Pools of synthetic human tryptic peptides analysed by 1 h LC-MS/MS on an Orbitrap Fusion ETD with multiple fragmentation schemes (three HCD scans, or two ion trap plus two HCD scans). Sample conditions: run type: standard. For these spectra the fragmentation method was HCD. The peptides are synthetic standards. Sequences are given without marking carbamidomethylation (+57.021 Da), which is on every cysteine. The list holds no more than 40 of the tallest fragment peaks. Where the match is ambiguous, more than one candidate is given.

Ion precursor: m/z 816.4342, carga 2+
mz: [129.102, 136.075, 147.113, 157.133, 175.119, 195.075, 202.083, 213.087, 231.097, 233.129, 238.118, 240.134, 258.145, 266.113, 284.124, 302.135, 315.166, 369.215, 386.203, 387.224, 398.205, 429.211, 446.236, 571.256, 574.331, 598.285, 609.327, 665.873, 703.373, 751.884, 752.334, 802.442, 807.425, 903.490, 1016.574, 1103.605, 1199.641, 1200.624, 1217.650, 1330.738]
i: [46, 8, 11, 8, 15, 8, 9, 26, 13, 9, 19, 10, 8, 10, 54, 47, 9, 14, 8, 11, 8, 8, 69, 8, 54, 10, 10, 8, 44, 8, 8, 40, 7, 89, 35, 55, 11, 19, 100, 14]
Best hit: ETAINSLTVEKPSSR
Assignment confidence: 0.99
Elemental formula: C68H118N20O26
Precursor error: +0.8 ppm
Intensity explained: 82%
Residues the ladder does not order: E1-T2, P12-S14
Annotation:
| m/z | ion |
|---|---|
| 175.119 | y1 |
| 202.083 | internal NS |
| 213.087 | b2-H2O |
| 231.097 | b2 |
| 240.134 | internal EK-H2O |
| 258.145 | internal EK |
| 284.124 | b3-H2O |
| 302.135 | b3 |
| 315.166 | internal INS |
| 386.203 | internal AINS |
| 429.211 | y4-NH3 |
| 446.236 | y4 |
| 574.331 | y5 |
| 598.285 | b6-H2O |
| 609.327 | y11^2 |
| 665.873 | y12^2 |
| 703.373 | y6 |
| 802.442 | y7 |
| 807.425 | precursor-H2O^2 |
| 903.490 | y8 |
| 1016.574 | y9 |
| 1103.605 | y10 |
| 1199.641 | y11-H2O |
| 1200.624 | y11-NH3 |
| 1217.650 | y11 |
| 1330.738 | y12 |